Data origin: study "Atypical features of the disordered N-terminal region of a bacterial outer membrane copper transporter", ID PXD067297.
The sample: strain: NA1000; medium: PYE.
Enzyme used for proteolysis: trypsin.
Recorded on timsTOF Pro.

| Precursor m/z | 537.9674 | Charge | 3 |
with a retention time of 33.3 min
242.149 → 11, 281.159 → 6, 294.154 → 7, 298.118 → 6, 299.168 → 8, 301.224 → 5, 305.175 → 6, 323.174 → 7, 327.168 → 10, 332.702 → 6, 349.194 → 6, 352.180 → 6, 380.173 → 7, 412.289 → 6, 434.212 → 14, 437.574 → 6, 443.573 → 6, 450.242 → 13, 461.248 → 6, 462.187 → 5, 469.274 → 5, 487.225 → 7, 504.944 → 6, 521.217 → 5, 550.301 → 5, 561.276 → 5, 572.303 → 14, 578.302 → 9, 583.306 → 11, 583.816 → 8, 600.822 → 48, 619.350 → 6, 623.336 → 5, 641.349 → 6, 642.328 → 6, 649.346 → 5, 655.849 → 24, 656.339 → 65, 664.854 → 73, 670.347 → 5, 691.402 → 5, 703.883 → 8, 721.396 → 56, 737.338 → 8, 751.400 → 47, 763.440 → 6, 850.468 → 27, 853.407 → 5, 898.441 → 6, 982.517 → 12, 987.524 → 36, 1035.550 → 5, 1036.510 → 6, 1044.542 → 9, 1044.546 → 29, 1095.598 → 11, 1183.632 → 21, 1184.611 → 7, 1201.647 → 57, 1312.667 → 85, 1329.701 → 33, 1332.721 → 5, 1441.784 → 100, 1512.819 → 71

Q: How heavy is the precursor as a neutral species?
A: The expression (m/z − 1.00728) × 3 evaluates to 1610.880 Da.

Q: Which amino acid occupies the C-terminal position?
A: Residue: lysine (K).

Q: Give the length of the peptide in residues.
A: 16 amino acid residues.

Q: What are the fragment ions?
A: 242.15 int. IQ, 294.15 int. VGH, 443.57 y13+++, 469.27 b5, 504.94 y15+++, 572.30 y11++, 600.82 y12++, 623.34 y5, 655.85 y13-H2O++, 656.34 y13-NH3++, 664.85 y13++, 721.40 y14++, 751.40 y7, 850.47 y8, 987.52 y9, 1044.55 y10, 1441.78 y14, 1512.82 y15

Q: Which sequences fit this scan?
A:
  VAIQGVGHVGAYLAEK (99%)